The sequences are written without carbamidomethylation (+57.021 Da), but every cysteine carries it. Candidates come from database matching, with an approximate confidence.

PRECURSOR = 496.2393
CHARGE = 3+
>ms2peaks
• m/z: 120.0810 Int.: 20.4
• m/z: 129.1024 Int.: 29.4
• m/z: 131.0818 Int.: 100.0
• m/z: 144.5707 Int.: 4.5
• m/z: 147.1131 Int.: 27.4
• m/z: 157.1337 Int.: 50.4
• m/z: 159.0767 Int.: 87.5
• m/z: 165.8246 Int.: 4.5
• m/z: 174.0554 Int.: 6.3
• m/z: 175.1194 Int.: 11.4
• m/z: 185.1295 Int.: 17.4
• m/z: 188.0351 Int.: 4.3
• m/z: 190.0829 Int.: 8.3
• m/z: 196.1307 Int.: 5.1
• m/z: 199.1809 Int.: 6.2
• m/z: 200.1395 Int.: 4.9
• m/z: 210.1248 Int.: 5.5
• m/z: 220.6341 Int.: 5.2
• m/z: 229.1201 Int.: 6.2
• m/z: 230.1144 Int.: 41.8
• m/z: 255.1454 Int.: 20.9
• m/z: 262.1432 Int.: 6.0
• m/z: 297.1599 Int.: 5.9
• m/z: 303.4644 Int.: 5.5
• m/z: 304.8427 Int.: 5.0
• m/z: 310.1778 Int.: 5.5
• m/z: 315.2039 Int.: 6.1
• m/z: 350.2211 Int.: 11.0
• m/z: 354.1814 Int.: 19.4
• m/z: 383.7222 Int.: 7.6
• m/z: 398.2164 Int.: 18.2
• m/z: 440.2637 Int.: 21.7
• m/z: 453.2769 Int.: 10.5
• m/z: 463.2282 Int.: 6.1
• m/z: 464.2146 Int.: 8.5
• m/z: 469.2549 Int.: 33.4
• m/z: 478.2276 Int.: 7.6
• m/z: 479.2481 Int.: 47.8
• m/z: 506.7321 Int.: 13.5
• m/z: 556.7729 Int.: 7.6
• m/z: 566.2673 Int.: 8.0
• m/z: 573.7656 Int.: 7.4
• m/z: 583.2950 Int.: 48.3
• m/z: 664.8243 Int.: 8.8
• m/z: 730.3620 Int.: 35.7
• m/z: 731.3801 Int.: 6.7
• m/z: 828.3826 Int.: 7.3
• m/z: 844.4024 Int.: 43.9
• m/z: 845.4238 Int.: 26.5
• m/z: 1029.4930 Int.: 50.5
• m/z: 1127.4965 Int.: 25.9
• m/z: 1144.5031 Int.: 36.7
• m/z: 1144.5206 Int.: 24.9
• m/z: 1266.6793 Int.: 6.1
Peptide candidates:
- SAAIDGQNFNAGGHK	99%
Error: +0.0 ppm
Bond coverage: 10 of 14
Observed mass: 1485.696 Da
Ion assignments: y1+ (147.1131), y4+ (398.2164), y5+ (469.2549), y6+ (583.2950), y7+ (730.3620), y8+ (844.4024), y10+ (1029.4930), y11+ (1144.5206), y13++ (664.8243), b2+ (159.0767), b3+ (230.1144), y1-H2O+ (129.1024), y6-NH3+ (566.2673), y9-NH3++ (478.2276), y10-NH3++ (506.7321), y11-NH3+ (1127.4965), a2+ (131.0818), internal AI-CO (157.1337), internal AI (185.1295), internal ID (229.1201), imm(F) (120.0810)

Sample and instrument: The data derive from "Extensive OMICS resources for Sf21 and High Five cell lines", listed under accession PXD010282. The study covers Spodoptera frugiperda and Trichoplusia ni. Recorded for this sample: strain: High Five; material: cells; extract: tryptic peptides, high pH reversed-phase prefractionated; method: MaxQuant Andromeda peak list, HCD FTMS. Digested with trypsin. Processing: isotope clusters collapsed and converted to charge 1; other peaks left as measured.